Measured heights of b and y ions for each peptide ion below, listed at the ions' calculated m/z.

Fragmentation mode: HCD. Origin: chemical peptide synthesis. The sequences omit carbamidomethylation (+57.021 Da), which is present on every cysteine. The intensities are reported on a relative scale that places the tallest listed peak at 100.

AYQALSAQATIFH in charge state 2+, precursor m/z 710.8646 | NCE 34
156.077	77	y1
235.108	42	b2
303.145	88	y2
358.690	1	y6++
363.166	100	b3
416.229	26	y3
434.203	48	b4
517.277	24	y4
547.287	6	b5
588.314	21	y5
634.320	2	b6
705.357	1	b7
716.373	9	y6
787.410	18	y7
874.442	40	y8
987.526	19	y9
1058.563	19	y10
1186.621	2	y11

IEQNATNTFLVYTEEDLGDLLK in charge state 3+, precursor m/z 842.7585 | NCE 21
147.113	6	y1
243.134	15	b2
260.197	14	y2
488.308	13	y4
545.329	46	y5
556.273	22	b5
566.790	30	y10++
648.322	52	y11++
658.413	19	y6
773.440	38	y7
902.483	59	y8
1031.526	48	y9
1132.563	77	b10
1132.573	77	y10
1295.637	100	y11
1394.695	28	b12
1394.705	28	y12

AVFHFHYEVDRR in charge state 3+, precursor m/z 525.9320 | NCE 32
166.114	22	y2++
171.113	18	b2
175.119	17	y1
223.627	1	y3++
273.161	8	y4++
331.220	22	y2
419.214	8	y6++
446.247	2	y3
455.240	5	b4
487.744	24	y7++
561.278	89	y8++
602.309	2	b5
629.807	64	y9++
674.358	2	y5
703.342	100	y10++
739.367	2	b6
752.876	6	y11++
837.421	2	y6
1245.569	2	b10

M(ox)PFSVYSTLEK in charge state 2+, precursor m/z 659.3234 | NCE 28
147.113	17	y1
245.095	34	b2
276.155	16	y2
389.239	8	y3
392.164	30	b3
420.229	3	y7++
479.196	9	b4
490.287	9	y4
537.279	4	y9++
577.319	32	y5
578.264	5	b5
585.806	32	y10++
740.383	74	y6
839.451	38	y7
926.483	100	y8
929.407	2	b8
1042.491	1	b9
1073.551	61	y9
1170.604	32	y10

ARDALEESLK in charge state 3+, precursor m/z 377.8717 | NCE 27
147.113	24	y1
172.090	2	b3++
207.608	3	b4++
228.146	2	b2
260.197	10	y2
264.150	1	b5++
343.172	23	b3
347.229	19	y3
359.703	1	y6++
414.210	100	b4
476.271	30	y4
527.294	42	b5
530.785	1	y9++
605.314	41	y5
656.336	9	b6
718.398	2	y6

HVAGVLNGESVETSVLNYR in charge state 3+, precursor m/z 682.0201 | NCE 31
175.119	14	y1
237.135	19	b2
289.176	5	b6++
308.172	4	b3
338.182	11	y2
346.198	3	b7++
365.193	5	b4
374.709	17	b8++
439.230	10	b9++
452.225	30	y3
464.262	59	b5
482.746	12	b10++
532.280	4	b11++
565.309	72	y4
577.346	46	b6
664.378	40	y5
691.389	24	b7
748.410	19	b8
751.410	57	y6
852.457	93	y7
877.453	29	b9
964.485	46	b10
981.500	100	y8
1063.553	14	b11
1080.568	22	y9
1167.600	24	y10
1192.596	8	b12

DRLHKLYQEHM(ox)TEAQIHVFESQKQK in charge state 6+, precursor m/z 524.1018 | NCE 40
147.113	100	y1
272.135	38	b2
275.171	23	y2
309.682	16	y5++
325.690	86	b5++
382.232	47	b6++
385.219	22	b3
403.266	24	y3
440.898	29	b10+++
447.738	14	y7++
463.764	14	b7++
522.278	86	b4
565.801	17	y9++
592.315	22	b9++
618.357	24	y5
650.373	28	b5
660.844	43	b10++
721.891	18	y12++
747.400	24	y6
786.412	15	y13++
884.925	16	b14++
894.468	39	y7
993.536	14	y8

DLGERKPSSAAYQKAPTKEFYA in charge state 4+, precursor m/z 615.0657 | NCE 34
229.118	97	b2
253.118	100	y2
266.149	1	b7+++
286.140	32	b3
286.145	32	b5++
350.193	1	b6++
398.719	7	b7++
400.187	5	y3
415.182	9	b4
428.216	75	y7++
442.235	4	b8++
511.267	6	b14+++
521.270	12	b10++
527.782	6	y9++
534.946	79	b15+++
556.788	43	b11++
567.297	8	b16+++
571.283	17	b5
600.979	2	b17+++
638.320	40	b12++
643.678	6	b18+++
657.324	16	y5
673.343	2	y11++
681.693	5	y18+++
686.692	13	b19+++
699.378	30	b6
702.349	45	b13++
735.715	7	b20+++
743.715	13	y20+++
744.380	16	y13++
758.372	16	y6
766.397	52	b14++
796.431	5	b7
801.915	19	b15++
831.412	3	y15++
855.425	71	y7
883.463	2	b8
900.966	3	b17++
926.462	17	y8
1029.534	2	b19++
1041.532	2	b10
1054.557	3	y9

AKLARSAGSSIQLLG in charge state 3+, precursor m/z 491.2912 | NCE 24
189.123	14	y2
200.139	1	b2
302.207	2	y3
465.262	8	b10++
521.804	16	b11++
585.833	100	b12++
642.375	78	b13++
698.917	1	b14++
929.516	1	b10
1042.600	2	b11
1170.659	1	b12

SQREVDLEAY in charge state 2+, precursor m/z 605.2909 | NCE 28
182.081	61	y1
216.098	1	b2
253.118	39	y2
358.172	7	b6++
372.199	2	b3
382.161	2	y3
414.714	9	b7++
479.235	16	b8++
501.242	4	b4
514.754	9	b9++
600.310	10	b5
715.337	35	b6
828.421	32	b7
957.464	100	b8
994.484	2	y8
1028.501	50	b9